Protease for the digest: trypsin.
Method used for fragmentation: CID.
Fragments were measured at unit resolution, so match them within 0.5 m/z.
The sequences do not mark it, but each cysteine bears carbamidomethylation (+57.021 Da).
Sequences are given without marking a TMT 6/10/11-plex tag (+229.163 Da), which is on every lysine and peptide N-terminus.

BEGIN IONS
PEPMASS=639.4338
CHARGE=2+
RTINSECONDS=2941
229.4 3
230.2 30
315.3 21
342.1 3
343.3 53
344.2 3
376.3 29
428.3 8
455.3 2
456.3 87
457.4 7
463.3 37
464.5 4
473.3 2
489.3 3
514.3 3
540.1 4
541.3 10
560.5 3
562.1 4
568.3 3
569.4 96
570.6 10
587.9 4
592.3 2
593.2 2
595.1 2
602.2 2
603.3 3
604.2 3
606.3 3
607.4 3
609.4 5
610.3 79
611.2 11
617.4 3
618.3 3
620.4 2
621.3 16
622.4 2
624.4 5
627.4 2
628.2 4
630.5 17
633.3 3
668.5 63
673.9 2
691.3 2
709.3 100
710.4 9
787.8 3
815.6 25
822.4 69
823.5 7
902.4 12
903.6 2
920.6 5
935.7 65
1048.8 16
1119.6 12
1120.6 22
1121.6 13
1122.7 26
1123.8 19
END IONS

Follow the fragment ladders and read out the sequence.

The precursor at m/z 639.4338, charge 2+, has a neutral mass of 1276.853 Da.

y ions in order from the C-terminus, measured from water plus a proton (19.018):
y1 376.3: +357.3 = K(+229.16)
y2 463.3: +87.0 = S
y3 610.3: +147.0 = F
y4 709.3: +99.0 = V
y5 822.4: +113.1 = L/I
y6 935.7: +113.3 = L/I
Final y -> MH+: 342.2 = L/I with the terminal +229.16

Reading the b ions from the N-terminus, with a proton (1.007) as the start:
b1 343.3: +342.3 = L/I with the terminal +229.16
b2 456.3: +113.0 = L/I
b3 569.4: +113.1 = L/I
b4 668.5: +99.1 = V
b5 815.6: +147.1 = F
b6 902.4: +86.8 = S
MH+ - H2O - last b ion: 357.4 = K(+229.16)

Match: LLIVFSK, calculated mass 1276.852 Da. Telling L from I takes more than these masses.

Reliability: almost certain
Interpreted peaks:
315.3	a_1
343.3	b_1
376.3	y_1
428.3	a_2
456.3	b_2
457.4	b_2 M+1
463.3	y_2
464.5	y_2 M+1
541.3	a_3
569.4	b_3
592.3	y_3-H2O
593.2	y_3-NH3
610.3	y_3
611.2	y_3 M+1
630.5	prec-H2O(2+)
668.5	b_4
691.3	y_4-H2O
709.3	y_4
710.4	y_4 M+1
815.6	b_5
822.4	y_5
823.5	y_5 M+1
902.4	b_6
903.6	b_6 M+1
935.7	y_6